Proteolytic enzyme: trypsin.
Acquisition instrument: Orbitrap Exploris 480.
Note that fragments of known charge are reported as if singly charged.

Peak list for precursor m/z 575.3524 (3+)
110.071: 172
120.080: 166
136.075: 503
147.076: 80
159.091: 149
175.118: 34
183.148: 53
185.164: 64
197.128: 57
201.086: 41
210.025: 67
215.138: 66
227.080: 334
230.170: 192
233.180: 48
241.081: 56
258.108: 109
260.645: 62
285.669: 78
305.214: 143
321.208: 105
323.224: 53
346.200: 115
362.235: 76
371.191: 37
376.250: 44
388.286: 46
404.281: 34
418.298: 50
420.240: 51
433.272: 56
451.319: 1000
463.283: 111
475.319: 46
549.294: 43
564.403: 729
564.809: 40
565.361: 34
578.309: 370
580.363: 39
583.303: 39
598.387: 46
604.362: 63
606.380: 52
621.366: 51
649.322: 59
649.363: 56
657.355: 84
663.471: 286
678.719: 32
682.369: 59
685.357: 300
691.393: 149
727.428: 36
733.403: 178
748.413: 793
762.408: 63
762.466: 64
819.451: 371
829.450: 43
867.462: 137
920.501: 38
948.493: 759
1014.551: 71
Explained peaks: 201.086 [internal AE]; 258.108 [internal GAE]; 305.214 [cleaved tag]; 362.235 [b1]; 371.191 [internal EIGA]; 451.319 [y1]; 564.403 [y2]; 565.361 [y8-NH3++]; 578.309 [b3]; 663.471 [y3]; 691.393 [b4]; 748.413 [b5]; 819.451 [b6]; 920.501 [a7]; 948.493 [b7]
Best candidate: [TMTpro]-GSEIGAEIVLK[TMTpro], 0.99
PTMs: a TMTpro tag on the N-terminus and a TMTpro tag on K11; Precursor error: -1.3 ppm; Explained intensity: 53%; Cleavages seen: 9 of 10; Precursor neutral mass: 1723.035 Da